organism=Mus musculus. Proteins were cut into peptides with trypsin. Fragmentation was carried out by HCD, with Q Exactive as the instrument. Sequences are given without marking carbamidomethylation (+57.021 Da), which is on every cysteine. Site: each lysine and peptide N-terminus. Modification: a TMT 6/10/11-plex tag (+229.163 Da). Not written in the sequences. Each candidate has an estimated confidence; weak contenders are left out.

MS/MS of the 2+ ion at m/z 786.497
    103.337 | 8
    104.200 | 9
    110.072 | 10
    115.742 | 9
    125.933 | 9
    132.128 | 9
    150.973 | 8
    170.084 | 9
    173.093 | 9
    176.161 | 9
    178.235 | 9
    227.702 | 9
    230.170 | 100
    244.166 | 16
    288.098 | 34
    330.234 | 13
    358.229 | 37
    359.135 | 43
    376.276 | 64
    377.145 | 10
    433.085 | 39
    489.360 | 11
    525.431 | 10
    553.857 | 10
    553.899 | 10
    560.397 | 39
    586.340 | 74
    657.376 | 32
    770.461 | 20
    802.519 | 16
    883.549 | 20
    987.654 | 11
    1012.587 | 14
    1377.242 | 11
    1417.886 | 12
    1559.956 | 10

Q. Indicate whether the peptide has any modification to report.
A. None.

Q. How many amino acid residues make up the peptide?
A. It contains 10 residues.

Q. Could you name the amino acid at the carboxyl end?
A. Lysine (K)

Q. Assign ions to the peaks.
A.
376.276: y1
489.360: y2
560.397: y3
802.519: y5
358.229: b1
586.340: b3
657.376: b4
770.461: b5
883.549: b6
1012.587: b7
330.234: a1
230.170: intact tag

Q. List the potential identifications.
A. QLDALLEALK
Probability correct: 99%
Other candidates: n/a